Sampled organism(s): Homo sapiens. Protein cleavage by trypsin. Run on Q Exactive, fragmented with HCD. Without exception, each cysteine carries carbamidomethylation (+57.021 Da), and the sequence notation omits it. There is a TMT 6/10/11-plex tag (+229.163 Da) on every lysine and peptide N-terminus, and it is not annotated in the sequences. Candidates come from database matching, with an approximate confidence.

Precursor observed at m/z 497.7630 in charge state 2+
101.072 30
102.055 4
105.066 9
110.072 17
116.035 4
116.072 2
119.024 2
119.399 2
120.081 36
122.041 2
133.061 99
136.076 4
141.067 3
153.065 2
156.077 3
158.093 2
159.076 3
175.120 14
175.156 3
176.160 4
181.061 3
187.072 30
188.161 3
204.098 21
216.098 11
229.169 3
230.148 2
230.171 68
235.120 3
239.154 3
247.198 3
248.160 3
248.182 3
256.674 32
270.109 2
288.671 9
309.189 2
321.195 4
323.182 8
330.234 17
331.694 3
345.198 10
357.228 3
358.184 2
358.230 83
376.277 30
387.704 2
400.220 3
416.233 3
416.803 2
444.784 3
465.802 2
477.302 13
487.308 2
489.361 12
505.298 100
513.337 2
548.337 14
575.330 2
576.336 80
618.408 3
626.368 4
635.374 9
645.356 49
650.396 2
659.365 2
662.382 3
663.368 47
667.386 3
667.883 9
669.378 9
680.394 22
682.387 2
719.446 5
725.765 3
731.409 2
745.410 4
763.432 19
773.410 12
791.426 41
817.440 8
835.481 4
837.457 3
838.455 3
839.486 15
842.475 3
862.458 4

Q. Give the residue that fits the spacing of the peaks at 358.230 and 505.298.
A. Observed difference: 147.068. Matching residue: phenylalanine (F). Residue mass: 147.068.

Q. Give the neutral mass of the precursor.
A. From (m/z − 1.00728) × 2 we get 993.511 Da.

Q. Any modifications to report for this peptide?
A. Negative.

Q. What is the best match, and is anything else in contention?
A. QFASQAN
How sure: good, 95%

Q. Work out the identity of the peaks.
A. {"133.061": "y1", "204.098": "y2", "358.230": "b1", "505.298": "b2", "576.336": "b3", "663.368": "b4", "791.426": "b5", "862.458": "b6", "116.035": "y1-NH3", "187.072": "y2-NH3", "645.356": "b4-H2O", "773.410": "b5-H2O", "330.234": "a1", "477.302": "a2", "548.337": "a3", "635.374": "a4", "763.432": "a5", "141.067": "int AS-H2O", "159.076": "int AS", "216.098": "int SQ", "101.072": "immonium Q", "120.081": "immonium F", "230.171": "cleaved tag"}

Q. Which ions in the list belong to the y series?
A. y1 and y2.